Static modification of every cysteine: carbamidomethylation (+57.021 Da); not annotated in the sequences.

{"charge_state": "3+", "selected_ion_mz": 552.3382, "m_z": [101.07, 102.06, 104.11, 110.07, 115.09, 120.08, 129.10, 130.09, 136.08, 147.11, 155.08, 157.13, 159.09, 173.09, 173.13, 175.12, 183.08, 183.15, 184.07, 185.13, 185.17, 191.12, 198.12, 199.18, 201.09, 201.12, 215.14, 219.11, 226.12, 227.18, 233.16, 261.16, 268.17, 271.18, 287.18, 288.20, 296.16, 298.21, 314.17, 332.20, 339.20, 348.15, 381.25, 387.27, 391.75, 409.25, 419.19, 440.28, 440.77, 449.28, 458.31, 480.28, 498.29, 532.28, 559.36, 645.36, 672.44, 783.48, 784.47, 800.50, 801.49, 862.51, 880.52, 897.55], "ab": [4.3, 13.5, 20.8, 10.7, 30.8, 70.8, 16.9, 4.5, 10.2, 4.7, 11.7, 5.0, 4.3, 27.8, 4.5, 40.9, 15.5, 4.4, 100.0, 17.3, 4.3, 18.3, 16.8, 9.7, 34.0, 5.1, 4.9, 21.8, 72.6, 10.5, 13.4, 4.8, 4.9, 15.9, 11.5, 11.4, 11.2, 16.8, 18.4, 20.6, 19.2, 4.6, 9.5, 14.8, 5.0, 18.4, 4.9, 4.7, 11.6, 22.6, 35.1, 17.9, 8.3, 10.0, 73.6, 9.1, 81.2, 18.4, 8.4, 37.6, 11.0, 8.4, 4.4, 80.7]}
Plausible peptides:
1. EALLAFLPQLTAVIR, probability 90%
Modified residues: none; Error: +6.6 ppm; Backbone bonds with an ion: 12 of 14; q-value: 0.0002; From protein: U3 small nucleolar RNA-associated protein 10 (rbg-5, Q7RZM8); Protein's organism: Neurospora crassa; Precursor neutral mass: 1653.993 Da; Order taken from the database: E1-A2, L4-A5
What each peak is:
* 101.07 = Imm-Q
* 102.06 = a1
* 120.08 = Imm-F
* 157.13 = int. AL-CO
* 173.09 = a2
* 175.12 = y1
* 183.08 = b2-H2O
* 185.13 = int. AL
* 191.12 = int. AF-CO
* 198.12 = int. PQ-CO
* 199.18 = int. LL-CO
* 201.09 = b2
* 215.14 = int. LT
* 219.11 = int. AF
* 226.12 = int. PQ
* 227.18 = int. LL
* 233.16 = int. FL-CO
* 261.16 = int. FL
* 271.18 = y2-NH3
* 288.20 = y2
* 296.16 = b3-H2O
* 298.21 = int. ALL
* 314.17 = b3
* 332.20 = int. LAF
* 339.20 = int. LPQ
* 387.27 = y3
* 391.75 = y7-H2O 2+
* 409.25 = b4-H2O
* 440.28 = y8-H2O 2+
* 440.77 = y8-NH3 2+
* 449.28 = y8 2+
* 458.31 = y4
* 480.28 = b5-H2O
* 498.29 = b5
* 559.36 = y5
* 645.36 = b6
* 672.44 = y6
* 783.48 = y7-NH3
* 800.50 = y7
* 880.52 = y8-NH3
* 897.55 = y8

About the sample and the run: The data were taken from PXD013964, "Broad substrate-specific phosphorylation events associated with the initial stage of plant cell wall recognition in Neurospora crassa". Species of origin: Neurospora crassa. Sample conditions: strain: FGSC 2489; genotype: wild type; medium: Vogel's salts, pre-grown on 2% sucrose; treatment: D-galacturonic acid + L-rhamnose; dose: 1 mM each; time: 2 minute. The digesting enzyme was trypsin. These spectra were measured on Q Exactive.